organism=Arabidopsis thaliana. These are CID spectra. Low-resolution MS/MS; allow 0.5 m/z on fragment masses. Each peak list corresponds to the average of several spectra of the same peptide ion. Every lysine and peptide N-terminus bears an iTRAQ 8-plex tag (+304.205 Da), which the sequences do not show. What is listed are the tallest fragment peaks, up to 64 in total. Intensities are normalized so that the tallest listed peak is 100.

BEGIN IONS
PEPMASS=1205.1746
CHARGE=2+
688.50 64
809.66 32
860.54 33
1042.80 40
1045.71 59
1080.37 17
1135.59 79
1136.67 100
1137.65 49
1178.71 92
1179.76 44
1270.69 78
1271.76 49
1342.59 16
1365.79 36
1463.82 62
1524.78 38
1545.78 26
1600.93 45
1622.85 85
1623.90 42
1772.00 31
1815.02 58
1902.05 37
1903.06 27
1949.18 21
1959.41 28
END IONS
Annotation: 809.66 [y5], 1045.71 [y7 +VH], 1622.85 [y12], 1949.18 [y15 +NLV], 688.50 [b4], 1178.71 [b8], 1463.82 [b11 +GEV], 1600.93 [b12 +H], 1902.05 [b15 +AVM], 1179.76 [b8 M+1], 1623.90 [y12 M+1], 1903.06 [b15 M+1]
Call: GVNLVVYEGEVHAVMGK
Reliability: 99%
Modified residues: only the fixed ones; Formula: C94[13C]14H177N27[15N]2O30S; Calculated mass: 2408.3347 Da; Explained intensity: 47%; Organism: Arabidopsis thaliana; Order taken from the database: G1-V2, N3-L4, V6-E8, G9-E10, A13-M15, G16-K17